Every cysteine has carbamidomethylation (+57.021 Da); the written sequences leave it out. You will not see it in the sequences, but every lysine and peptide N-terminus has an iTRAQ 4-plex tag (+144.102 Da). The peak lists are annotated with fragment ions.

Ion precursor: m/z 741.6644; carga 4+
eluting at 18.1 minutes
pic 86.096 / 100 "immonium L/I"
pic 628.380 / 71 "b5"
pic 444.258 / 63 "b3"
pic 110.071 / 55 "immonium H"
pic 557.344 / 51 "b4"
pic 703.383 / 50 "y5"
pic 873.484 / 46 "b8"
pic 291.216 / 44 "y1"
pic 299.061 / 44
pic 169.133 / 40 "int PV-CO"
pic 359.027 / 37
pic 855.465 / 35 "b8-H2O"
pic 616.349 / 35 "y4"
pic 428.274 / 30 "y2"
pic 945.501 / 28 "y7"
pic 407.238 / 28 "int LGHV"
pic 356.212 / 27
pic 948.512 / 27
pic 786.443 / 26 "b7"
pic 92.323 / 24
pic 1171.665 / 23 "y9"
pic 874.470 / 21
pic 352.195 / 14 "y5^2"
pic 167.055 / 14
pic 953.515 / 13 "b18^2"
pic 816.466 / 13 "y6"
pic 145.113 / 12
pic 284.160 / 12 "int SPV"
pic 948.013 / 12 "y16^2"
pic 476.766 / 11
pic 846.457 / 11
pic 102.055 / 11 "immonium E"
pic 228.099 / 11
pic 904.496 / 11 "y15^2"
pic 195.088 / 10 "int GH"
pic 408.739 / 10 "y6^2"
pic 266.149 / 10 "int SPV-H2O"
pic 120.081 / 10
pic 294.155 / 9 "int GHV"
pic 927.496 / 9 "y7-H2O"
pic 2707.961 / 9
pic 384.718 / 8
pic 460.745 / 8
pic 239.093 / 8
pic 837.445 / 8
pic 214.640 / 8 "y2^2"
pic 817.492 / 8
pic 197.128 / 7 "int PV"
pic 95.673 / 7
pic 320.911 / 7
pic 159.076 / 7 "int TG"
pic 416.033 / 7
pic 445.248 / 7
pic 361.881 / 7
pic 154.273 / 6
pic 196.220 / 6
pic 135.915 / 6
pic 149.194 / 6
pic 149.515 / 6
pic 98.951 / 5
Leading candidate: IGEIATGSPVSTELGHVLIEISSTHK
Est. probability: 0.99
Other contenders: nothing close
PTMs: only the fixed ones | Elemental formula: C125[13C]6H219N33[15N]2O42 | Monoisotopic mass: 2962.6219 Da | Mass error: +2.2 ppm | Share of listed intensity explained: 71% | Cleavages seen: 15 of 25 | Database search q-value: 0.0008 | Order taken from the database: I1-E3, T6-G7, P9-V10, T12-V17, S23-T24

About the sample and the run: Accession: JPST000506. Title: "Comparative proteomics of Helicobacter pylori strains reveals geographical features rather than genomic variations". Recorded for this sample: organism: Helicobacter pylori. The digestion used trypsin.